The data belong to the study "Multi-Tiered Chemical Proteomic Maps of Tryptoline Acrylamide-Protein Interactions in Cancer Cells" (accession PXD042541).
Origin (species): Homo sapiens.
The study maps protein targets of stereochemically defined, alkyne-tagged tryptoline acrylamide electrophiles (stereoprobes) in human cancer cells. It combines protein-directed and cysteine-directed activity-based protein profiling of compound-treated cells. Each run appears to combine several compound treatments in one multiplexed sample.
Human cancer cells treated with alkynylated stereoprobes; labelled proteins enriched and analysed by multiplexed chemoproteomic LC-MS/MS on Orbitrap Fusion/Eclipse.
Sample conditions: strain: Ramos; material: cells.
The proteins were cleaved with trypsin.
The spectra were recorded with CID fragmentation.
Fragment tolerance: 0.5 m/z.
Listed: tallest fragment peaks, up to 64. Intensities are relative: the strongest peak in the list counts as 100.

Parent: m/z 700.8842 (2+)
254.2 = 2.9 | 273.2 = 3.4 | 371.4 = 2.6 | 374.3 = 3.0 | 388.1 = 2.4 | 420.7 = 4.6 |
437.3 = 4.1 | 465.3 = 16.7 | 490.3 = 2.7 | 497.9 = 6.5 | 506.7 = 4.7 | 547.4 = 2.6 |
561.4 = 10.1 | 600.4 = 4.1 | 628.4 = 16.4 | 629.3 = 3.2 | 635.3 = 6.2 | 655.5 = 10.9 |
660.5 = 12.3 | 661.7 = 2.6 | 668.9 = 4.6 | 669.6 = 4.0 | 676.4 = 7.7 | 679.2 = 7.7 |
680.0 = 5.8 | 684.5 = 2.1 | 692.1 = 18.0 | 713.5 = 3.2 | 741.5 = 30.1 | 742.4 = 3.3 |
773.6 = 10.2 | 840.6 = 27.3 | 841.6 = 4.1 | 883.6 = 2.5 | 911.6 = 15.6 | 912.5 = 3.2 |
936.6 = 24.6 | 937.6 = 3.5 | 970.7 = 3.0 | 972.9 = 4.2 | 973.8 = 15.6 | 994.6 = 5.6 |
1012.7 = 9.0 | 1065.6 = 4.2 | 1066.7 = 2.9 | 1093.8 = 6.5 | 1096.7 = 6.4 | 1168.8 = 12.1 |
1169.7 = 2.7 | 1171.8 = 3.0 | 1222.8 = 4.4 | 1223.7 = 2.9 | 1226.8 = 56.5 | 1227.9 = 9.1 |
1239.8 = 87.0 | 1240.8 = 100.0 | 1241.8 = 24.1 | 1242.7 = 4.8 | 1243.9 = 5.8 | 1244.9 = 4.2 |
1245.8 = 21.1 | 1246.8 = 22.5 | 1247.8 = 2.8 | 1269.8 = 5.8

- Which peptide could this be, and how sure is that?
  [+304.2071]-C[+57.0215]YIVATVDR - near certain, 99%

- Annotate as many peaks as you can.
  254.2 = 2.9 [?] | 273.2 = 3.4 [y2-17] | 371.4 = 2.6 [y3-18] | 374.3 = 3.0 [?] | 388.1 = 2.4 [?] | 420.7 = 4.6 [?] |
437.3 = 4.1 [a1] | 465.3 = 16.7 [b1] | 490.3 = 2.7 [y4] | 497.9 = 6.5 [?] | 506.7 = 4.7 [?] | 547.4 = 2.6 [?] |
561.4 = 10.1 [y5] | 600.4 = 4.1 [a2] | 628.4 = 16.4 [b2] | 629.3 = 3.2 [b2 M+1] | 635.3 = 6.2 [?] | 655.5 = 10.9 [?] |
660.5 = 12.3 [y6] | 661.7 = 2.6 [?] | 668.9 = 4.6 [?] | 669.6 = 4.0 [?] | 676.4 = 7.7 [?] | 679.2 = 7.7 [?] |
680.0 = 5.8 [?] | 684.5 = 2.1 [?] | 692.1 = 18.0 [parent-18^2] | 713.5 = 3.2 [a3] | 741.5 = 30.1 [b3] | 742.4 = 3.3 [b3 M+1] |
773.6 = 10.2 [y7] | 840.6 = 27.3 [b4] | 841.6 = 4.1 [b4 M+1] | 883.6 = 2.5 [a5] | 911.6 = 15.6 [b5] | 912.5 = 3.2 [b5 M+1] |
936.6 = 24.6 [y8] | 937.6 = 3.5 [y8 M+1] | 970.7 = 3.0 [?] | 972.9 = 4.2 [?] | 973.8 = 15.6 [?] | 994.6 = 5.6 [b6-18] |
1012.7 = 9.0 [b6] | 1065.6 = 4.2 [?] | 1066.7 = 2.9 [?] | 1093.8 = 6.5 [b7-18] | 1096.7 = 6.4 [?] | 1168.8 = 12.1 [?] |
1169.7 = 2.7 [?] | 1171.8 = 3.0 [?] | 1222.8 = 4.4 [?] | 1223.7 = 2.9 [?] | 1226.8 = 56.5 [b8] | 1227.9 = 9.1 [b8 M+1] |
1239.8 = 87.0 [?] | 1240.8 = 100.0 [?] | 1241.8 = 24.1 [?] | 1242.7 = 4.8 [?] | 1243.9 = 5.8 [?] | 1244.9 = 4.2 [?] |
1245.8 = 21.1 [?] | 1246.8 = 22.5 [?] | 1247.8 = 2.8 [?] | 1269.8 = 5.8 [?]

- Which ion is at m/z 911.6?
  The annotation at m/z 911.6 is b5, which stands for the first 5 residues (CYIVA), charge 1+.

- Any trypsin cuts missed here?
  Count: 0.